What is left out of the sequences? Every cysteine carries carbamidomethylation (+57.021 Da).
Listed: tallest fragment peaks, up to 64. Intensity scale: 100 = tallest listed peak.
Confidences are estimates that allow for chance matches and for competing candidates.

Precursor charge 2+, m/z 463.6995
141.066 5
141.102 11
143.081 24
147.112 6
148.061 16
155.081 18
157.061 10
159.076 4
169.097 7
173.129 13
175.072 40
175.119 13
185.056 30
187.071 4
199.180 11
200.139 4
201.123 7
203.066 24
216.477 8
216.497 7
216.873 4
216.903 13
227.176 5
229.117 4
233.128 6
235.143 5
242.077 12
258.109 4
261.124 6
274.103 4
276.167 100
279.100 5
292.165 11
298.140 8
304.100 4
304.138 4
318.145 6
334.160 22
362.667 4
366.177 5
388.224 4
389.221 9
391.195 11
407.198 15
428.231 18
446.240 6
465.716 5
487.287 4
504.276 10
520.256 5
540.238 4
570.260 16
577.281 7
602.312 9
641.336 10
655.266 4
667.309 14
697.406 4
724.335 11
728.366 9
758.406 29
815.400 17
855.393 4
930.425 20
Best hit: DSGPYKME - confident, 99%
Mods: none
Formula: C39H59N9O15S
Mass error: -0.7 ppm
Source protein: Pro-opiomelanocortin (POMC, P01190)
Position in protein: 215-222
Species: Bos taurus
Termini: one end was not made by the enzyme
Residues whose order the peaks leave open: D1-S2
Fragment ions: [(148.061, "y(1) +E"), (279.100, "y(2) +M"), (407.198, "y(3) +K"), (570.260, "y(4) +Y"), (667.309, "y(5) +P"), (334.160, "y(5)²⁺"), (724.335, "y(6) +G"), (362.667, "y(6)²⁺"), (203.066, "b(2) +DS"), (185.056, "b(2)-H2O"), (242.077, "b(3)-H2O"), (175.072, "a(2)"), (318.145, "int. GPY"), (389.221, "int. PYK"), (446.240, "int. GPYK"), (520.256, "int. PYKM")]

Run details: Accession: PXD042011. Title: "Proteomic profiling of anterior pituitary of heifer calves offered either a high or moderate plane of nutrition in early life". The sample under study is from Bos taurus. Conditions of this sample: material: anterior pituitary; time: 21 weeks of age. The peptides come from proteins digested with trypsin. Data were collected with HCD fragmentation on Q Exactive HF.